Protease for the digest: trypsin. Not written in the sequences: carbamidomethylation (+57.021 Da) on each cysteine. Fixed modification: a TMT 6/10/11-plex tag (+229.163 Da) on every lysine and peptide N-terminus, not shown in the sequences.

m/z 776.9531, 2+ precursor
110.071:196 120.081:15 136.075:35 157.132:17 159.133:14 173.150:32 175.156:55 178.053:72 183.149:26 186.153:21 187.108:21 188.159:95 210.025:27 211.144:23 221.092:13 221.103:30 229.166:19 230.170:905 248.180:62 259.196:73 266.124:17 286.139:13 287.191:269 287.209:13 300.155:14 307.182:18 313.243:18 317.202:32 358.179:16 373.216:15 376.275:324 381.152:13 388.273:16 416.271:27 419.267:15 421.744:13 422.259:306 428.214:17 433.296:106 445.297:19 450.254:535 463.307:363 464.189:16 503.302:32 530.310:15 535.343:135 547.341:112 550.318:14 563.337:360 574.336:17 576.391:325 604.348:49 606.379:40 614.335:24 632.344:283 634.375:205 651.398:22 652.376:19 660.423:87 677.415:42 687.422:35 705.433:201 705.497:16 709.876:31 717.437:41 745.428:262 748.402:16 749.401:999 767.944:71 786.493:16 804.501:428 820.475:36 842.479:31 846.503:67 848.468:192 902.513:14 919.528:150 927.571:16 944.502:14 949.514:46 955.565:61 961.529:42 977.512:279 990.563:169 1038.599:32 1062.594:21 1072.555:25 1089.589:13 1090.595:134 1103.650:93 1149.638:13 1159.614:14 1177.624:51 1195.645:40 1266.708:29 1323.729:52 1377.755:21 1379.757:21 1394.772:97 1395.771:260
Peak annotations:
| m/z | ion |
|---|---|
| 376.275 | y1 +K |
| 463.307 | y2 +S |
| 576.391 | y3 +L |
| 705.433 | y4 +E |
| 804.501 | y5 +V |
| 919.528 | y6 +D |
| 990.563 | y7 +A |
| 1103.650 | y8 +L |
| 1266.708 | y9 +Y |
| 287.191 | b1 +G |
| 450.254 | b2 +Y |
| 563.337 | b3 +L |
| 634.375 | b4 +A |
| 749.401 | b5 +D |
| 848.468 | b6 +V |
| 977.512 | b7 +E |
| 1090.595 | b8 +L |
| 1177.624 | b9 +S |
| 445.297 | y2-H2O |
| 687.422 | y4-H2O |
| 786.493 | y5-H2O |
| 1159.614 | b9-H2O |
| 259.196 | a1 |
| 422.259 | a2 |
| 535.343 | a3 |
| 606.379 | a4 |
| 820.475 | a6 |
| 949.514 | a7 |
| 1062.594 | a8 |
| 1149.638 | a9 |
| 767.944 | parent-H2O²⁺ |
| 286.139 | internal ADV |
| 300.155 | internal LAD |
| 136.075 | imm(Y) |
| 230.170 | cleaved tag |
Leading candidate: GYLADVELSK
Confidence: 99%
Alternative assignments: none found
Formula: C65[13C]8H119N13[15N]2O21
Error: +0.2 ppm
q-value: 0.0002
Neutral mass: 1551.892 Da
Probable second peptide in the scan: SVSELPIM(ox)HQDWLNGK [z=3] - b2 416.271, y2 433.296, b3 503.302, y3 547.341, b4 632.344, y4 660.423, b5 745.428, b6 842.479, y5 846.503, b7 955.565, y6 961.529, y7 1089.589